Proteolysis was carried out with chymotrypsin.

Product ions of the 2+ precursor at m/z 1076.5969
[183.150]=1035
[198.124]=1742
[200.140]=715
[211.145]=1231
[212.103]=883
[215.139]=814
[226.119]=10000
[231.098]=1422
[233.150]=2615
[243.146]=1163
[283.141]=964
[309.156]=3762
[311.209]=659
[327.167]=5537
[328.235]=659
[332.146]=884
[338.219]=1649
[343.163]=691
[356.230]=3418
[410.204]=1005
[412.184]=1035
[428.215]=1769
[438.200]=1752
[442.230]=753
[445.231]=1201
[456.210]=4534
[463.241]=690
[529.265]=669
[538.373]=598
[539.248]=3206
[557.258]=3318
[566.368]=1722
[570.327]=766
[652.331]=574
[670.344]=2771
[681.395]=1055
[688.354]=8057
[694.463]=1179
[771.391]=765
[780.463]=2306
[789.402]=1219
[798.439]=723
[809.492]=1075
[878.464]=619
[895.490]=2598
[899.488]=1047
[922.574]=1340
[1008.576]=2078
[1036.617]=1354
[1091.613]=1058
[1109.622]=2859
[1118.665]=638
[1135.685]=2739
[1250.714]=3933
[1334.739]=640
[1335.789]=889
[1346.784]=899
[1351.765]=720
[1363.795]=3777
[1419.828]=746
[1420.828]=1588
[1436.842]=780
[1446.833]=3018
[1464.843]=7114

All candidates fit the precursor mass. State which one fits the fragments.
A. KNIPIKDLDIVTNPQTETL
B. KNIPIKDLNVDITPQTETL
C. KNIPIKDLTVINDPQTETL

The answer is B, KNIPIKDLNVDITPQTETL.

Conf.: confident
Matched peaks:
m/z 183.150: int(IP-28)
m/z 211.145: int(IP)
m/z 215.139: y2-18
m/z 226.119: b2-17
m/z 231.098: int(TE)
m/z 233.150: y2
m/z 243.146: b2
m/z 309.156: int(TPQ-18)
m/z 327.167: int(TPQ)
m/z 328.235: a3
m/z 332.146: int(TET)
m/z 338.219: b3-18
m/z 343.163: int(DLN)
m/z 356.230: b3
m/z 428.215: int(TPQT)
m/z 442.230: int(DLNV)
m/z 445.231: y4-18
m/z 456.210: int(PQTE)
m/z 463.241: y4
m/z 538.373: a5
m/z 557.258: int(PQTET)
m/z 566.368: b5
m/z 670.344: y6-18
m/z 681.395: int(PIKDLN)
m/z 688.354: y6
m/z 694.463: b6
m/z 771.391: y7-18
m/z 789.402: y7
m/z 809.492: b7
m/z 922.574: b8
m/z 1036.617: b9
m/z 1118.665: b10-17
m/z 1135.685: b10
m/z 1250.714: b11
m/z 1363.795: b12
m/z 1436.842: a13
m/z 1446.833: b13-18
m/z 1464.843: b13